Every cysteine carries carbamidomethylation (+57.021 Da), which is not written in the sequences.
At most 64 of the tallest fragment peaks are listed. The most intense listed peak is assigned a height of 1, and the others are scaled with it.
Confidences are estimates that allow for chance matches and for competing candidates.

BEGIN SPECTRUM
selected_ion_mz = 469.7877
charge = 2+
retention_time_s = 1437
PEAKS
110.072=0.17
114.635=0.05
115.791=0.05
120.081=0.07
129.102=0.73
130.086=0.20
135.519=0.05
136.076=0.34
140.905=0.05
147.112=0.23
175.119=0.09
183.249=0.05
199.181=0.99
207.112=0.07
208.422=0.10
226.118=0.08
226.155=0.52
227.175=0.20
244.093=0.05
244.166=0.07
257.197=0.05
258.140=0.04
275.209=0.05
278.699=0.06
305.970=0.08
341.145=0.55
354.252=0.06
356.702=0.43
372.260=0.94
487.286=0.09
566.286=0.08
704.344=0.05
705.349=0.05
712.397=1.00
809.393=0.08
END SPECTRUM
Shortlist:
1) LLPQDPKK, firm
Modified residues: none
Share of listed intensity explained: 80%
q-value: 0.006
Species: Homo sapiens
What each peak is: y1 147.112, y2 275.209, y3 372.260, y4 487.286, y6 712.397, y6²⁺ 356.702, b2 227.175, y1-H2O 129.102, y1-NH3 130.086, y2-H2O 257.197, y3-H2O 354.252, a2 199.181, internal-PQ 226.118, internal-PK 226.155, internal-QD 244.093, internal-PQD 341.145

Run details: The specimen is from Homo sapiens. Sample conditions: run type: fraction series; material: kidney cortex biopsy, pooled; fraction: gel slice 20. For digestion, trypsin was used. Acquired on Q Exactive HF.